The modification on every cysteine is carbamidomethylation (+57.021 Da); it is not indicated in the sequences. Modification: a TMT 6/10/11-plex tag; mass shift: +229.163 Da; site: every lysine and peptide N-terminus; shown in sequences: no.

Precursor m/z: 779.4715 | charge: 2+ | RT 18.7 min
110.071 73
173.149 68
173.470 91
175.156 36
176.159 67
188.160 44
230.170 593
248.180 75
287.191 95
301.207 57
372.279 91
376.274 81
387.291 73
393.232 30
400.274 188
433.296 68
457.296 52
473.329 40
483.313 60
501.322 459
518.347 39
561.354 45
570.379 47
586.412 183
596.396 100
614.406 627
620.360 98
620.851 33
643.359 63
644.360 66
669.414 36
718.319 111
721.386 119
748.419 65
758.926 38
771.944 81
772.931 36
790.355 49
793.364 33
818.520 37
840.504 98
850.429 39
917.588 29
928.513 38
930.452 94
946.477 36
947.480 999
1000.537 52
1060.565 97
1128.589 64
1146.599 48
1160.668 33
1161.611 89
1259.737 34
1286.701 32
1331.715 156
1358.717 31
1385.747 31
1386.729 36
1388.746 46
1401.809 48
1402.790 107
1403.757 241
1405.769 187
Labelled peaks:
376.27  y1+ +K
518.35  y3+ +AA
301.21  b1+ +A
400.27  b2+ +V
643.36  b4+ +QD
501.32  y3-NH3+
614.41  y4-NH3+
620.36  y10-H2O++
620.85  y10-NH3++
372.28  a2+
230.17  intact tag
Potential peptides:
1) AVQDVGQIAAK [95%]
Modifications: only the fixed ones | Molecular formula: C63[13C]8H122N16[15N]2O20 | Precursor error: -0.5 ppm | Matched intensity: 34% | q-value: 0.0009 | Source protein: COP9 signalosome complex subunit 5 (CTHT_0026970, G0S6V1) | Precursor neutral mass: 1556.928 Da

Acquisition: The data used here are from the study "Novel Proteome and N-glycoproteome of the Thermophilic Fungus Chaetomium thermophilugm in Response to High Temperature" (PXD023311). Taxonomy: Thermochaetoides thermophila. Experimental condition: strain: CGMCC 3.17990; material: mycelium; medium: CCM medium; time: 3 days growth; temperature: 30, 50 and 55 °C mixed in one TMT set; fraction: 6. The proteins were cleaved with trypsin. Instrument used: Q Exactive Plus. Fragmentation used: HCD.